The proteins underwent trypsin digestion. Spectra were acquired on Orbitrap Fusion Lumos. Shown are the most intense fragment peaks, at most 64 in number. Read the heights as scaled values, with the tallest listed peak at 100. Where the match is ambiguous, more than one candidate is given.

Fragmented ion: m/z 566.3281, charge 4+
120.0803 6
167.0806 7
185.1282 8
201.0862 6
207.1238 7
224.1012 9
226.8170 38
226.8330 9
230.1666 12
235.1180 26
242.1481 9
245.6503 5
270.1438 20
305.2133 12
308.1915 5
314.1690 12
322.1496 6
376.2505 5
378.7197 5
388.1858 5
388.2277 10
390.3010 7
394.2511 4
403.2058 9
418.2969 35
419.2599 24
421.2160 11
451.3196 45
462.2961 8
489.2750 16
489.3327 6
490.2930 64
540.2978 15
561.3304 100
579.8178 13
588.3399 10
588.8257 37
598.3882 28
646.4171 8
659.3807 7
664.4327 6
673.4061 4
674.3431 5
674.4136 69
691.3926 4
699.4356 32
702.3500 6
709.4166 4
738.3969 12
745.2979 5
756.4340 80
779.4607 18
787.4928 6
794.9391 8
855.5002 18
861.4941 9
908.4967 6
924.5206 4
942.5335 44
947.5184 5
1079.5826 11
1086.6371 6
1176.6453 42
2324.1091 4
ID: [+304.2071]-NAALLAEVPHSVPAVTVNR
Assignment confidence: 99%
Modified residues: a TMTpro tag on the N-terminus
Elemental formula: C94[13C]7H169N27[15N]2O29
Error: +0.7 ppm
Share of listed intensity explained: 66%
Cleavages seen: 14 of 18
Ion assignments: y3 = 388.2277, y4 = 489.2750, y5 = 588.3399, y6 = 659.3807, y7 = 756.4340, y7^2 = 378.7197, y8 = 855.5002, y9 = 942.5335, y10 = 1079.5826, y10^2 = 540.2978, y11 = 1176.6453, y11^2 = 588.8257, y14^2 = 738.3969, y15^2 = 794.9391, b1 = 419.2599, b2 = 490.2930, b3 = 561.3304, b4 = 674.4136, b5 = 787.4928, b8 = 1086.6371, y9-H2O = 924.5206, y11-H2O^2 = 579.8178, a2 = 462.2961, a4 = 646.4171, int(AL) = 185.1282, int(AE) = 201.0862, int(PH-CO) = 207.1238, int(PH) = 235.1180, int(LAE) = 314.1690, int(PHS) = 322.1496, int(VPHS) = 421.2160, cleaved tag = 305.2133